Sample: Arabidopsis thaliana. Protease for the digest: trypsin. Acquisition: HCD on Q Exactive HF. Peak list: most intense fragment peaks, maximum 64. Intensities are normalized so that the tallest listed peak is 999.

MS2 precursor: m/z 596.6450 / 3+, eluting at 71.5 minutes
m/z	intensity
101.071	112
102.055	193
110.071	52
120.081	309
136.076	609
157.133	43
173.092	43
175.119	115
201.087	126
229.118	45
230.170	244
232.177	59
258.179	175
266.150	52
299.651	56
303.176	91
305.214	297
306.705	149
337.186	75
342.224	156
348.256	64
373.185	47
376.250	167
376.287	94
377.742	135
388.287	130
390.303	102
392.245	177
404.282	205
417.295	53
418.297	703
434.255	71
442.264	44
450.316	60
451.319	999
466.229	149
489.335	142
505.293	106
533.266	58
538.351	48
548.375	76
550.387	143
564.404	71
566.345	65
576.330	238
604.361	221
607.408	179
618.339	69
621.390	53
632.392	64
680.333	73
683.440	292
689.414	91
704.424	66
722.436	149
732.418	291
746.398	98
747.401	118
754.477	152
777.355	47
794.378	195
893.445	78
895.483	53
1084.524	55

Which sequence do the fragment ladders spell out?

A neutral mass of 1786.913 Da follows from the precursor at m/z 596.6450 with charge 3+.

Start at 19.018 (water plus a proton) and follow the y series from the C-terminus:
y1 175.119: +156.101 = R
y2 303.176: +128.057 = Q
y4 533.266: +230.090 = possibly E + T, or M + V (order not shown)
y5 680.333: +147.067 = F
y6 794.378: +114.045 = N
y7 893.445: +99.067 = V
Between the last y ion and the whole peptide (MH+): 894.48 = an unread stretch

b series, read from the N-terminus, beginning at a proton (1.007):
b1 376.250: +375.243 = A with the terminal +304.21
b2 489.335: +113.085 = L/I
b3 604.361: +115.026 = D
b4 732.418: +128.057 = Q
b5 895.483: +163.065 = Y

Together the steps give (tmtpro)-ALDQYVNF(230.090 Da)QR, with each open stretch written as its mass. L is written for L/I.

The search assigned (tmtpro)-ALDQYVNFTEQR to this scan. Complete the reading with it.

- TE: calculated 230.090, observed 230.090
Calculated mass 1786.917 Da; observed 1786.913 Da.

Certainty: 0.99
Fragment matches:
  136.076 immonium Y
  120.081 immonium F
  305.214 intact tag
  732.418 b4
  604.361 b3
  794.378 y6
  102.055 immonium E
  376.250 b1
  489.335 b2
  175.119 y1
  101.071 immonium Q
  303.176 y2
  893.445 y7
  680.333 y5
  704.424 a4
  348.256 a1
  533.266 y4
  895.483 b5
  777.355 y6-17